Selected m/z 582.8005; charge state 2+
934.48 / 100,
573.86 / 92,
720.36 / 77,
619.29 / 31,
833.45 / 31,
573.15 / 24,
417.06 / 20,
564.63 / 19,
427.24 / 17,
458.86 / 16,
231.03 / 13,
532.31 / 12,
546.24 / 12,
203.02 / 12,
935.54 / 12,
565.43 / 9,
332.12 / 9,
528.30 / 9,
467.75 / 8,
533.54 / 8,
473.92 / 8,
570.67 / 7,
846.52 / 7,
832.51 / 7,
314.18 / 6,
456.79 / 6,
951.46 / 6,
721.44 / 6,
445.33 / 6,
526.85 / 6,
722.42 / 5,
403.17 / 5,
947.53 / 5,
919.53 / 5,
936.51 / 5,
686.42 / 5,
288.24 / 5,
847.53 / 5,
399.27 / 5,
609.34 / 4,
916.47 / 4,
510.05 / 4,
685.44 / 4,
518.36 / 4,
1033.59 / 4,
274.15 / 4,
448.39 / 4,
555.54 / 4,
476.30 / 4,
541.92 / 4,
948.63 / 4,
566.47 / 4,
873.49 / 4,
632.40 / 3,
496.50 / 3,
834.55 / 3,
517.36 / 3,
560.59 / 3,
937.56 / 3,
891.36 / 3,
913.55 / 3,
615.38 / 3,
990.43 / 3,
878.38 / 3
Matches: {"MVTITSEEVR": "confident"}
Modified residues: none | Elemental formula: C48H85N13O18S | Monoisotopic mass: 1163.5856 Da | Cleavages seen: 9 of 9 | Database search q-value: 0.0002 | Order not shown by the fragments: none
Peak assignments:
934.48 / 100 [y8],
573.86 / 92 [prec-H2O^2],
720.36 / 77 [y6],
619.29 / 31 [y5],
833.45 / 31 [y7],
573.15 / 24 [?],
417.06 / 20 [?],
564.63 / 19 [?],
427.24 / 17 [b4-H2O],
458.86 / 16 [y8-H2O^2],
231.03 / 13 [b2],
532.31 / 12 [y4],
546.24 / 12 [b5],
203.02 / 12 [a2],
935.54 / 12 [y8 iso1],
565.43 / 9 [?],
332.12 / 9 [b3],
528.30 / 9 [b5-H2O],
467.75 / 8 [y8^2],
533.54 / 8 [?],
473.92 / 8 [?],
570.67 / 7 [?],
846.52 / 7 [?],
832.51 / 7 [?],
314.18 / 6 [b3-H2O],
456.79 / 6 [?],
951.46 / 6 [?],
721.44 / 6 [y6 iso1],
445.33 / 6 [b4],
526.85 / 6 [?],
722.42 / 5 [?],
403.17 / 5 [y3],
947.53 / 5 [?],
919.53 / 5 [?],
936.51 / 5 [?],
686.42 / 5 [?],
288.24 / 5 [?],
847.53 / 5 [?],
399.27 / 5 [?],
609.34 / 4 [?],
916.47 / 4 [y8-H2O],
510.05 / 4 [?],
685.44 / 4 [?],
518.36 / 4 [?],
1033.59 / 4 [y9],
274.15 / 4 [y2],
448.39 / 4 [?],
555.54 / 4 [?],
476.30 / 4 [?],
541.92 / 4 [?],
948.63 / 4 [?],
566.47 / 4 [?],
873.49 / 4 [?],
632.40 / 3 [?],
496.50 / 3 [?],
834.55 / 3 [y7 iso1],
517.36 / 3 [y9^2],
560.59 / 3 [?],
937.56 / 3 [?],
891.36 / 3 [b8],
913.55 / 3 [?],
615.38 / 3 [b6-H2O],
990.43 / 3 [b9],
878.38 / 3 [?]

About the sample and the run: Experimental condition: run type: fraction series; organism: Methanosaeta and Candidatus Velamenicoccus archaeovorus (enrichment culture); material: cells; medium: methanogenic medium with limonene as carbon source; extract: 10 000 S pellet (10kS cells); fraction: gel slice 04. Digestion protease: trypsin. Which instrument and fragmentation? LTQ Orbitrap Velos and CID. Low-resolution MS/MS; allow 0.5 m/z on fragment masses.